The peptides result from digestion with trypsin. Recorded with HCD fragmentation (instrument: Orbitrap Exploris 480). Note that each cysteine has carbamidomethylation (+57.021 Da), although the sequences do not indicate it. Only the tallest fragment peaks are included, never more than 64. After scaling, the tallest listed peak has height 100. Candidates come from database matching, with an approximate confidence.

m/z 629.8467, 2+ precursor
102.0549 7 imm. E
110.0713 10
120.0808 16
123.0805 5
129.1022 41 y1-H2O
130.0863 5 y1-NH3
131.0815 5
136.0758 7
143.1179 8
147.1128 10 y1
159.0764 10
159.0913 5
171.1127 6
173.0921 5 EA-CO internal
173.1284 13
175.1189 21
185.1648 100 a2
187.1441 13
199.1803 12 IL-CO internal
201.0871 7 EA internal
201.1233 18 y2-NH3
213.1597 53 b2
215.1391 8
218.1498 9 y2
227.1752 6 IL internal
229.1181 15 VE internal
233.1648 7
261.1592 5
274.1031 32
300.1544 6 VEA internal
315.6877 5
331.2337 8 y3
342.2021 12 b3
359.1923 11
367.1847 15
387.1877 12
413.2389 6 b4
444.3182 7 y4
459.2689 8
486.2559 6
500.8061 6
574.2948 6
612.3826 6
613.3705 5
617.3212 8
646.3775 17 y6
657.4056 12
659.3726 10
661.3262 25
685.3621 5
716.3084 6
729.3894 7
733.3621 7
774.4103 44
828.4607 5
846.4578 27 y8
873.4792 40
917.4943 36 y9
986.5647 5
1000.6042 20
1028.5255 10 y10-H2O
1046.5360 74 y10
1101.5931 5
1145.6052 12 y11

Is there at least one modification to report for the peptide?
Modifications to report: none.

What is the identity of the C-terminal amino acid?
Lysine (K)

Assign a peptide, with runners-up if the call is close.
IVEAAESDILAK
Confidence: 99%
Probable second peptide in the scan: SADIVLSDANVR, 2+, precursor 630.33. Ions: b2 (159.0764), y1 (175.1189), b3 (274.1031), b4 (387.1877), y4 (459.2689), b5 (486.2559), y5 (574.2948), y6 (661.3262), y7 (774.4103), y8 (873.4792), y9 (986.5647), y10 (1101.5931)